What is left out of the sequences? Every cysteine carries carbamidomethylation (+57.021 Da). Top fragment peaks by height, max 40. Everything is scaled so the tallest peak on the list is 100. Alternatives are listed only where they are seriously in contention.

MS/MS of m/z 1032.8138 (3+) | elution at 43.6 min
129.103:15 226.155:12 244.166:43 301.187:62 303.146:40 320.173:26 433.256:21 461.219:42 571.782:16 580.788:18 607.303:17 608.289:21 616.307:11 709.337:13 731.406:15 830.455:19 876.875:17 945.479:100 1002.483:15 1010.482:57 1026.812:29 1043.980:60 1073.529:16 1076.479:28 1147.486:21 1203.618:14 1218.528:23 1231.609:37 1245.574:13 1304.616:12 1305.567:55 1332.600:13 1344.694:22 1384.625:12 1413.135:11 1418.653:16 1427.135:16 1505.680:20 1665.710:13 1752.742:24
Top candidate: YRLPSNVDQSALSCSLSADGMLTFCGPK with a sodium ion in place of a proton (+21.982 Da); the site is not settled [high, 90%]
Organism: Homo sapiens
Observed mass: 3095.420 Da
Peak assignments: b8 = 945.48; y3 = 301.19; b19++ = 1043.98; y9 = 1010.48; y12 = 1305.57; y2 = 244.17; y4 = 461.22; b2-NH3 = 303.15; b11 = 1231.61; precursor-H2O+++ = 1026.81; y20++ = 1076.48; b2 = 320.17; y16 = 1752.74; y11 = 1218.53; b12 = 1344.69; b3 = 433.26; y10 = 1147.49; y5 = 608.29; y14 = 1505.68; b7 = 830.46; b10++ = 580.79; y16++ = 876.88; b11-H2O++ = 607.30; b9 = 1073.53; b26++ = 1427.14; y13 = 1418.65; b10-H2O++ = 571.78; y1-H2O = 129.10; a11 = 1203.62; y25++ = 1332.60; y15 = 1665.71; y6 = 709.34; y2-H2O = 226.16; b11++ = 616.31

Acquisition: The sample under study is from Homo sapiens. Experimental condition: material: lens fiber cells; extract: urea-insoluble fraction. Proteolysis was carried out with trypsin. Data were collected with HCD fragmentation on Q Exactive.